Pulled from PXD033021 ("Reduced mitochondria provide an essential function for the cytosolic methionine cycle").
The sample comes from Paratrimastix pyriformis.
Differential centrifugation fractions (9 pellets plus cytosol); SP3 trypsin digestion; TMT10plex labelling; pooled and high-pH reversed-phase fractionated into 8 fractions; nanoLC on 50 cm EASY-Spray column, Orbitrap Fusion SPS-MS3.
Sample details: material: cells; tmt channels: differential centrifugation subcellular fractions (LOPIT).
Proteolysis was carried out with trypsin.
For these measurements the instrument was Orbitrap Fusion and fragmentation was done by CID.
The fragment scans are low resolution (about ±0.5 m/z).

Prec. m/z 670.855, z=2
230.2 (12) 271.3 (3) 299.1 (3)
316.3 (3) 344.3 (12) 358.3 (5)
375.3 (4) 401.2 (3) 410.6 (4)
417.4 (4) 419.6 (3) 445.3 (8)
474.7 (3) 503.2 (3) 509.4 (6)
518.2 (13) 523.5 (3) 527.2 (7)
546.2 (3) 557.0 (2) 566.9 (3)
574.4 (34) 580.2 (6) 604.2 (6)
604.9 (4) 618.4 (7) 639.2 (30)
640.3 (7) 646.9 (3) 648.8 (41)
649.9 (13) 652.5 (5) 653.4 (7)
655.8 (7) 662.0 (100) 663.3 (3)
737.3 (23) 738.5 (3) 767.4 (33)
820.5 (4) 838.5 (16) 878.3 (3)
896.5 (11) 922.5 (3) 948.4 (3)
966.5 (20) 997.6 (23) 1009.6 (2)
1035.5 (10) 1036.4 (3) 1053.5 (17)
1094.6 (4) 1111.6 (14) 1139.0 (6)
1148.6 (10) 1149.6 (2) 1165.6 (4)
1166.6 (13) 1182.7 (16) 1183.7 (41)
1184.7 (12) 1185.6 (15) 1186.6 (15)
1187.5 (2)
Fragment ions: 375.3 y3 +SLR, 503.2 y4 +Q, 767.4 y6 +YT, 896.5 y7 +E, 997.6 y8 +T, 344.3 b1 +[TMT6plex]-N, 445.3 b2 +T, 574.4 b3 +E, 737.3 b4 +Y, 838.5 b5 +T, 966.5 b6 +Q, 1053.5 b7 +S, 1166.6 b8 +L, 271.3 y2-NH3, 358.3 y3-NH3, 820.5 b5-H2O, 1035.5 b7-H2O, 1148.6 b8-H2O, 316.3 a1, 417.4 a2, 662.0 precursor-H2O++
Candidate: [TMT6plex]-NTEYTQSLR (prob. 0.99)
PTMs: a TMT 6/10/11-plex tag on the N-terminus
Molecular formula: C54[13C]4H94N15[15N]O20
Intensity explained: 50%
Cleavages seen: 8 of 8
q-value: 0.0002
Source protein: Dynein regulatory complex protein 1 (PAPYR_6946, A0ABQ8UGR8)
Location: 126-134
Species: Paratrimastix pyriformis
Order taken from the database: none